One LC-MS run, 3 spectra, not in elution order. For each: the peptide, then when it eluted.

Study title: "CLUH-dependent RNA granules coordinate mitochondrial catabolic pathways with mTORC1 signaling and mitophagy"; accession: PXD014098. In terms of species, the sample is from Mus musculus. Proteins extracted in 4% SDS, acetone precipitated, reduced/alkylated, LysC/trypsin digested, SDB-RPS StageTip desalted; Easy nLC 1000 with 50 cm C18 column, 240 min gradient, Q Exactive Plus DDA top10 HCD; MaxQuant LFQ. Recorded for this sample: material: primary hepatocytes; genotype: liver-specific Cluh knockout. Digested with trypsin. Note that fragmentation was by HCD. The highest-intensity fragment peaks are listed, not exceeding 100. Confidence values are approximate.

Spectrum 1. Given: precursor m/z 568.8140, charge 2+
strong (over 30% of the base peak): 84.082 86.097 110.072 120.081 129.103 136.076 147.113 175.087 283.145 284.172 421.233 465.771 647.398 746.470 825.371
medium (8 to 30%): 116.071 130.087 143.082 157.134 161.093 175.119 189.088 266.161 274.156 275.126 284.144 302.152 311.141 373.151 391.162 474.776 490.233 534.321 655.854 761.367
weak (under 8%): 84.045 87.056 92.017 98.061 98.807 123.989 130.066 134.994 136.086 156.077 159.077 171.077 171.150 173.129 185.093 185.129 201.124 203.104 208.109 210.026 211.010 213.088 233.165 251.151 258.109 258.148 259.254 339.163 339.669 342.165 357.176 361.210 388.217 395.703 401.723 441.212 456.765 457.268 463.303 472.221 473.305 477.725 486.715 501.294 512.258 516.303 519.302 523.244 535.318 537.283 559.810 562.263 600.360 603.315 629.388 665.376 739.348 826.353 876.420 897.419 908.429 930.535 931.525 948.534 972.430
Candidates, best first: {"STW(ox)VILHHK": 0.90}
Fragment annotation:
110.072,imm H
647.398,y5
84.082,imm K-NH3
129.103,y1-H2O
147.113,y1
746.470,y6
86.097,imm L/I
284.172,y2
421.233,y3
534.321,y4
130.087,y1-NH3
189.088,b2
161.093,a2
474.776,y7++
391.162,b3
490.233,b4
373.151,b3-H2O
266.161,y2-H2O
948.534,y7
171.077,b2-H2O
559.810,precursor-H2O++
603.315,b5
472.221,b4-H2O
501.294,int(ILHH)
516.303,y4-H2O
463.303,int(VILH)
931.525,y7-NH3
Recorded at 50.5 min

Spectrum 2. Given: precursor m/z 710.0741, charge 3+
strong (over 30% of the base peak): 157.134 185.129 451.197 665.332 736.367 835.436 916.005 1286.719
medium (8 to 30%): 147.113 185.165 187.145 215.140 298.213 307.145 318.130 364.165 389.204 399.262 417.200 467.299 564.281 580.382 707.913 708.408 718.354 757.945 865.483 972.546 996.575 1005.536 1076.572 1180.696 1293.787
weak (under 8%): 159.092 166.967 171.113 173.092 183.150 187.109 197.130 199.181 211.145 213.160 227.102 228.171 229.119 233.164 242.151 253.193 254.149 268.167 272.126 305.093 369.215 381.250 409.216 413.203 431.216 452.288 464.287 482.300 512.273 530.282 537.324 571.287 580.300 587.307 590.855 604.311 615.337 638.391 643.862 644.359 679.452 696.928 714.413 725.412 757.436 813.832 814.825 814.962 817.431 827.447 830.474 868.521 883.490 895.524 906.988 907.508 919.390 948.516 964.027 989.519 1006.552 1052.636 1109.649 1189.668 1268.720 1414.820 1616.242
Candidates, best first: {"ALITTDVKPIAGLVATLSGC(cam)K": 0.99}
Fragment annotation:
736.367,y7
1286.719,y13
665.332,y6
835.436,y8
157.134,a2
451.197,y4
185.129,b2
916.005,y18++
1180.696,b12
972.546,y19++
564.281,y5
364.165,y3
318.130,int(TTD)
298.213,b3
1005.536,y10
865.483,y17++
417.200,int(TTDV)
1293.787,b13
399.262,b4
718.354,y7-H2O
307.145,y2
215.140,int(IT)
187.145,int(IT-CO)
185.165,int(LV-CO)
708.408,y14++ iso1
147.113,y1
757.945,y15++ iso1
1076.572,y11
707.913,y14++
757.436,y15++
213.160,int(LV)
814.962,y16++
183.150,int(PI-CO)
228.171,int(VK)
714.413,b7
197.130,int(IT-H2O)
590.855,b12++
644.359,y13++ iso1
482.300,b5-H2O
211.145,int(PI)
817.431,y8-H2O
1268.720,y13-H2O
242.151,int(IAG)
381.250,b4-H2O
948.516,y9
1414.820,y14
431.216,int(ITTD)
173.092,int(AT)
171.113,int(GL)
643.862,y13++
964.027,y19-NH3++
1189.668,y12
530.282,y11-NH3++
615.337,b6
409.216,y8-H2O++
305.093,int(SGC(cam))
696.928,b14++
452.288,int(PIAGL)
1052.636,b10
638.391,b13-H2O++
Recorded at 203.7 min

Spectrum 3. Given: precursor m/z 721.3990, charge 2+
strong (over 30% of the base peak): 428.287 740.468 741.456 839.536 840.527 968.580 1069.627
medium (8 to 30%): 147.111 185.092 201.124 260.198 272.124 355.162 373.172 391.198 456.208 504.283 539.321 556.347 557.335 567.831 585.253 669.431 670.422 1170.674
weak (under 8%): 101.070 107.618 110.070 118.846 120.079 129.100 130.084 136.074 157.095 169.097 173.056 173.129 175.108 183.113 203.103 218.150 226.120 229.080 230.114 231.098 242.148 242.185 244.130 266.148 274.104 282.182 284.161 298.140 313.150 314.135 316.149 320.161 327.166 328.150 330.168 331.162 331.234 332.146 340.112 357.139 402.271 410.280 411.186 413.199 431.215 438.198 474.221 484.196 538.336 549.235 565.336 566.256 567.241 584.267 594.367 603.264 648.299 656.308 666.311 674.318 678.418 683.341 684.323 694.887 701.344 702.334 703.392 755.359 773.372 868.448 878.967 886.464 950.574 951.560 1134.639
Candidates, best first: {"GDVTTQ(deam)VALQPALK": 0.98}
Fragment annotation:
428.287,y4
740.468,y7
839.536,y8
968.580,y9
1069.627,y10
373.172,b4
669.431,y6
272.124,b3
539.321,y5-NH3
1170.674,y11
456.208,b5-H2O
355.162,b4-H2O
147.111,y1
201.124,int(VT)
260.198,y2
556.347,y5
185.092,int(TT-H2O)
585.253,b6-H2O
331.234,y3
130.084,y1-NH3
603.264,b6
282.182,int(PAL)
169.097,int(PA)
951.560,y9-NH3
203.103,int(TT)
684.323,b7-H2O
314.135,int(TTQ(deam)-H2O)
332.146,int(TTQ(deam))
231.098,int(TQ(deam))
755.359,b8-H2O
183.113,int(VT-H2O)
702.334,b7
773.372,b8
244.130,a3
175.108,int(TT-CO)
474.221,b5
431.215,int(VTTQ(deam))
173.056,b2
173.129,int(VT-CO)
410.280,y4-H2O
298.140,int(DVT-H2O)
226.120,int(QP)
330.168,int(TQ(deam)V)
101.070,imm Q
868.448,b9-H2O
242.148,int(LQ)
316.149,int(DVT)
242.185,y2-H2O
Recorded at 111.2 min